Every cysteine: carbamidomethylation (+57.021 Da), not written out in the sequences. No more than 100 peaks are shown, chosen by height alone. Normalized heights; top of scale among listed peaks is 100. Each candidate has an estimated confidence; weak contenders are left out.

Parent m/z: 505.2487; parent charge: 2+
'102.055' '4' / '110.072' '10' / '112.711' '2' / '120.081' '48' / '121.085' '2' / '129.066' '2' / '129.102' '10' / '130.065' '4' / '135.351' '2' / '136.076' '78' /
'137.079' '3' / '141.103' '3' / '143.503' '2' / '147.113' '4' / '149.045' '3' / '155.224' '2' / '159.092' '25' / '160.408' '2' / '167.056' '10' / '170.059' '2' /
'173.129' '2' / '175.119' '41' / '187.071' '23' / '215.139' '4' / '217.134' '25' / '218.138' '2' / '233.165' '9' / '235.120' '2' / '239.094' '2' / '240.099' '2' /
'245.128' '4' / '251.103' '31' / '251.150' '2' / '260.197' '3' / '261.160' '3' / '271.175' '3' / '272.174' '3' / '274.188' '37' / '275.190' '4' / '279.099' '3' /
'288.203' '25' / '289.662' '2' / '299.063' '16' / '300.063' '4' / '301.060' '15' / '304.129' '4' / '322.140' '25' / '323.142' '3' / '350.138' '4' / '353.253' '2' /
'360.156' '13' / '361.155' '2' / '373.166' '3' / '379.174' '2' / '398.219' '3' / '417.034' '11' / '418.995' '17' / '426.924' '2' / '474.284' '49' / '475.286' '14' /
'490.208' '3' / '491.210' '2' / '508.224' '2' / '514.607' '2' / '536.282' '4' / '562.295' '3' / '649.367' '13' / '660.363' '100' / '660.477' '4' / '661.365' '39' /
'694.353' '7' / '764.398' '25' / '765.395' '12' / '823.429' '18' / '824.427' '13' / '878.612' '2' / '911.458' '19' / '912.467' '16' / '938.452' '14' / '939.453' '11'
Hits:
- AN[+0.9840]YWWLR | secure
Mods: deamidation on N2 | Formula: C50H64N12O11 | Explained intensity: 55%
Ions assigned: immonium Y 136.076; immonium Y iso1 137.079; immonium W 159.092; y1 175.119; b2 187.071; int. N[+0.9840]Y-CO 251.103; y2-NH3 271.175; int. N[+0.9840]Y 279.099; y2 288.203; a3 322.140; a3 iso1 323.142; b3 350.138; int. WW 373.166; y3 474.284; y3 iso1 475.286; y4 660.363; y4 iso1 661.365; y5 823.429; y5 iso1 824.427; y6 938.452; y6 iso1 939.453

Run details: The origin of the sample is Homo sapiens. Recorded for this sample: strain: MCF7; material: cell line. Protease: trypsin. Note that fragmentation was by HCD.